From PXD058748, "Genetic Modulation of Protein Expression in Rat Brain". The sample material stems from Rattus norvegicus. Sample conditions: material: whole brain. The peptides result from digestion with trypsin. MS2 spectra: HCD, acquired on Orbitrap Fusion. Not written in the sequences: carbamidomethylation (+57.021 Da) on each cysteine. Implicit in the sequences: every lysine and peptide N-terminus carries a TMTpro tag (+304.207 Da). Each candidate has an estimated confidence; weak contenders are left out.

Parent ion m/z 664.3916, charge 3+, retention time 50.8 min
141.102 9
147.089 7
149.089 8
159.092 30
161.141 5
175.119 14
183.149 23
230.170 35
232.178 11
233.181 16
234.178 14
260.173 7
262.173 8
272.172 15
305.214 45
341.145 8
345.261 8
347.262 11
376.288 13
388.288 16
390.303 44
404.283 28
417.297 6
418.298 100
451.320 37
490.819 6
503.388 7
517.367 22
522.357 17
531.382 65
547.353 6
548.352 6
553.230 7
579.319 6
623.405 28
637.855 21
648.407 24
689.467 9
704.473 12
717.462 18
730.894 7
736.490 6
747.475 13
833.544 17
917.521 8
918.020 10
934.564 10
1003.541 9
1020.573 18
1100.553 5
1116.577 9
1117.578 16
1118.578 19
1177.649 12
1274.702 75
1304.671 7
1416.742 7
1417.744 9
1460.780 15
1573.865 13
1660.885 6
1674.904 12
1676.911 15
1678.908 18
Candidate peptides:
1. IIWPGGETEKPR 0.99
Molecular formula: C79[13C]14H149N19[15N]4O24 | Calculated mass: 1990.1497 Da | Mass error: +1.6 ppm | Bonds covered: 8 of 11 | Protein match: Glutamate receptor ionotropic, NMDA 1 (Grin1, P35439) | Protein's organism: Rattus norvegicus | Measured neutral mass: 1990.153 Da | Residues the ladder does not order: G5-E7, T8-E9
Fragment assignments:
m/z 159.09: W immonium
m/z 175.12: y1
m/z 272.17: y2
m/z 305.21: intact tag
m/z 341.15: internal PGGE
m/z 390.30: a1
m/z 418.30: b1
m/z 503.39: a2
m/z 531.38: b2
m/z 637.86: y9++
m/z 689.47: a3
m/z 704.47: y3
m/z 717.46: b3
m/z 730.89: y10++
m/z 934.56: y5
m/z 1177.65: y8
m/z 1274.70: y9
m/z 1460.78: y10
m/z 1573.87: y11